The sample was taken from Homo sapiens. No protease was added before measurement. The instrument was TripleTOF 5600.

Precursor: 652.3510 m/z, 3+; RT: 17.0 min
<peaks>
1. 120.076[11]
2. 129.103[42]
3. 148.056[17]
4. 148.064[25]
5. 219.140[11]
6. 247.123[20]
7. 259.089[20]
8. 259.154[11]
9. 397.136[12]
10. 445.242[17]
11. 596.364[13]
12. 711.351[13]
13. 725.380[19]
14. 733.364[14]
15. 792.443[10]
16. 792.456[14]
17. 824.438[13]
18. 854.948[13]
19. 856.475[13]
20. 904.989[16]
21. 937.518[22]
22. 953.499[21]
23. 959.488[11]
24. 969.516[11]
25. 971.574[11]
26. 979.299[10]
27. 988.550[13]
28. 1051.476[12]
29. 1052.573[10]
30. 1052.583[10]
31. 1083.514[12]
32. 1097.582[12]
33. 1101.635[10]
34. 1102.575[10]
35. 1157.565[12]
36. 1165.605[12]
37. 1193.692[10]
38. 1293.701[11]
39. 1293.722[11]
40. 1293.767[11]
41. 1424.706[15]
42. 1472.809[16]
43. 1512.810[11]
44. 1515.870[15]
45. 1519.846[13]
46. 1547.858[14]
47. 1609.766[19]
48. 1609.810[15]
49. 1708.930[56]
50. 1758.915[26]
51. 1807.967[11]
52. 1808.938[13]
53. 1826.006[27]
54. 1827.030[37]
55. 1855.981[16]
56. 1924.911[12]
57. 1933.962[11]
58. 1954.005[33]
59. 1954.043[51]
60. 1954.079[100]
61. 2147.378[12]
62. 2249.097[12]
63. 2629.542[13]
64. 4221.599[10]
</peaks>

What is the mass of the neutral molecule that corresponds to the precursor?
Computed: 1954.031 Da. Method: (m/z − 1.00728) × 3.

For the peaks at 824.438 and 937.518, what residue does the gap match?
A gap of 113.080 fits leucine or isoleucine (L/I), residue mass 113.084.

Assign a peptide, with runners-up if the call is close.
{"VPPRNLM(ox)IDIQKDTAVE": "98%"}

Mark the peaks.
y15	1758.92
y16	1855.98
b7	824.44
b8	937.52
b9	1052.57
b11	1293.70
b15	1708.93
b15^2	854.95
b16	1807.97

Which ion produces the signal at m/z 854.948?
m/z 854.948 is b15^2: the first 15 residues (VPPRNLMIDIQKDTA), charge 2+.